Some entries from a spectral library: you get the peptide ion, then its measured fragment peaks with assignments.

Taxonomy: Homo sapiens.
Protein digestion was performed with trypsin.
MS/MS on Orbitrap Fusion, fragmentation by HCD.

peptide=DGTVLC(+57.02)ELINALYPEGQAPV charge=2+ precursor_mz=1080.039
Masse 110.071 Int. 55
Masse 112.051 Int. 55
Masse 120.081 Int. 172
Masse 136.076 Int. 123 imm. Y
Masse 138.055 Int. 53
Masse 141.102 Int. 59 internal AP-28
Masse 152.056 Int. 70
Masse 169.097 Int. 70 internal AP
Masse 173.485 Int. 262
Masse 173.494 Int. 183
Masse 199.108 Int. 59 internal PE-28
Masse 215.139 Int. 999 y2
Masse 227.103 Int. 164 internal PE
Masse 256.093 Int. 50 b3-18
Masse 257.124 Int. 57 internal GQA
Masse 274.104 Int. 63 b3
Masse 284.125 Int. 114 internal PEG
Masse 286.176 Int. 126 y3
Masse 290.081 Int. 66 internal C(+57.02)E
Masse 299.171 Int. 50 internal INA
Masse 301.152 Int. 80
Masse 403.164 Int. 148 internal LC(+57.02)E
Masse 412.183 Int. 221 internal PEGQ
Masse 455.225 Int. 73
Masse 466.194 Int. 80
Masse 483.220 Int. 307 internal PEGQA
Masse 486.257 Int. 59 b5
Masse 516.250 Int. 106 internal LC(+57.02)EL
Masse 618.292 Int. 53 a6
Masse 646.285 Int. 128 b6
Masse 697.352 Int. 223 y7
Masse 757.319 Int. 87 b7-18
Masse 775.331 Int. 106 b7
Masse 860.416 Int. 102 y8
Masse 870.406 Int. 74 b8-18
Masse 888.416 Int. 92 b8
Masse 983.490 Int. 52 b9-18
Masse 1001.499 Int. 54 b9
Masse 1186.582 Int. 142 b11
Masse 1188.581 Int. 57
Assignment confidence: very high